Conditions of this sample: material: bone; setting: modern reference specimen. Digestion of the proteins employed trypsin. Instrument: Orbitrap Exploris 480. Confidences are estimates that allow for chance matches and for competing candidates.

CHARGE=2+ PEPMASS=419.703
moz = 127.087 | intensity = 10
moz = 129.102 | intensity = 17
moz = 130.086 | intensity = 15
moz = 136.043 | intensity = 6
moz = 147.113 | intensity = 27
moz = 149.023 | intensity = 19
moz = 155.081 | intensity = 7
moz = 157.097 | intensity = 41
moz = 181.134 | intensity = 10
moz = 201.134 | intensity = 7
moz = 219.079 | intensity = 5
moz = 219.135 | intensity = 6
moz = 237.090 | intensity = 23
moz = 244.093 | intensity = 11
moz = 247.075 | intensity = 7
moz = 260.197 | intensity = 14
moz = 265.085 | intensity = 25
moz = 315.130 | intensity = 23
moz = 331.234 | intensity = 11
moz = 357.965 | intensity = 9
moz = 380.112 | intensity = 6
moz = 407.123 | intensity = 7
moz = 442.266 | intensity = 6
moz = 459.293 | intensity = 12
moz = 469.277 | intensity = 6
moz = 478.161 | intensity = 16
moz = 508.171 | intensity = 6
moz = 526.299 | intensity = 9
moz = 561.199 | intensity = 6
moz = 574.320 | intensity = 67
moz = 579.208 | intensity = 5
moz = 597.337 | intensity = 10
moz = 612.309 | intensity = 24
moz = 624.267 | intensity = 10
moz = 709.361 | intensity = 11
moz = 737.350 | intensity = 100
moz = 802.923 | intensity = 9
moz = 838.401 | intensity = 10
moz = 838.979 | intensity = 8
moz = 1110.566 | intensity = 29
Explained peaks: 129.102 -> y1-H2O, 130.086 -> y1-NH3, 147.113 -> y1, 237.090 -> a2, 244.093 -> int. DQ, 247.075 -> b2-H2O, 260.197 -> y2, 265.085 -> b2, 315.130 -> int. DQA, 331.234 -> y3, 380.112 -> b3, 407.123 -> int. M[Dioxidation]DQ, 442.266 -> y4-NH3, 459.293 -> y4, 478.161 -> int. M[Dioxidation]DQA, 508.171 -> b4, 561.199 -> b5-H2O, 574.320 -> y5, 579.208 -> b5, 737.350 -> y6, 838.401 -> parent
Candidate: TM[Dioxidation]DQALK 0.90
Modifications: dioxidation on M2 | Calculated mass: 837.3902 Da | Cleavages seen: 6 of 6 | Neutral mass: 837.391 Da | Order not fixed by the main ion series: none